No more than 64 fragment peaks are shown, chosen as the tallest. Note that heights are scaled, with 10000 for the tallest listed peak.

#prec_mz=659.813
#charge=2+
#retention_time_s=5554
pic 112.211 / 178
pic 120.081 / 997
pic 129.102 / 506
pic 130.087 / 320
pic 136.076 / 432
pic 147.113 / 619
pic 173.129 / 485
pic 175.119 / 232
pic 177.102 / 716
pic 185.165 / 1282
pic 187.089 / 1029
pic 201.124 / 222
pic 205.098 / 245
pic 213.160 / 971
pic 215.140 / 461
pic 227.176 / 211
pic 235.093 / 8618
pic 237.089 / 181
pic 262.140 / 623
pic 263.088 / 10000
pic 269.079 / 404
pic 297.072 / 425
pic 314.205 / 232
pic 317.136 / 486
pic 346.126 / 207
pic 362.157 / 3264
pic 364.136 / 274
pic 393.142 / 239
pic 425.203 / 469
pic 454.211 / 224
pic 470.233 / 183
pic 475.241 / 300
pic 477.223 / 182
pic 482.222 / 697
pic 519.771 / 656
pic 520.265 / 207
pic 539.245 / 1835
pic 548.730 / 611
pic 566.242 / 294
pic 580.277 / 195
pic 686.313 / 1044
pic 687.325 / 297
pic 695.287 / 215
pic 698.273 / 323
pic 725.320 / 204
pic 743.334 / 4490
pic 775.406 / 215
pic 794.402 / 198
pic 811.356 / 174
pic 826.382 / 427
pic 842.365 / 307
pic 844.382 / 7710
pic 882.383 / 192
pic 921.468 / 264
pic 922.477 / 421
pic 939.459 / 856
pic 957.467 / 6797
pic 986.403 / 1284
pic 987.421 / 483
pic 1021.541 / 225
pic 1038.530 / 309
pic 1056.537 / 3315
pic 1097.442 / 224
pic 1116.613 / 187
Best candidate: C(mmts)LVLTGFGGYDK
Chance of being right: 0.99
Next best: none found
Formula: C59H91N13O17S2
Calculated mass: 1317.6097 Da
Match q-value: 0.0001
Protein's organism: Rattus norvegicus
Peak assignments: {"120.081": "immonium F", "129.102": "y1-H2O", "130.087": "y1-NH3", "136.076": "immonium Y", "147.113": "y1", "177.102": "internal GF-CO", "185.165": "internal LV-CO", "205.098": "internal GF", "213.160": "internal LV", "215.140": "internal LT", "235.093": "a2", "262.140": "y2", "263.088": "b2", "314.205": "internal VLT", "362.157": "b3", "393.142": "internal GGYD", "425.203": "y3", "470.233": "y9-H2O++", "475.241": "b4", "482.222": "y4", "519.771": "y10-H2O++", "539.245": "y5", "686.313": "y6", "725.320": "y7-H2O", "743.334": "y7", "844.382": "y8", "939.459": "y9-H2O", "957.467": "y9", "1038.530": "y10-H2O", "1056.537": "y10"}

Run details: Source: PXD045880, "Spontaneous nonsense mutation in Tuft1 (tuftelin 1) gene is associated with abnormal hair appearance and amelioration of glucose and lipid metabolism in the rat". Source species: Rattus norvegicus. Recorded for this sample: strain: BXH6 recombinant inbred; material: liver; genotype: Tuft1 nonsense mutant. Digested with trypsin. Fragmentation: HCD; instrument: Orbitrap Exploris 480.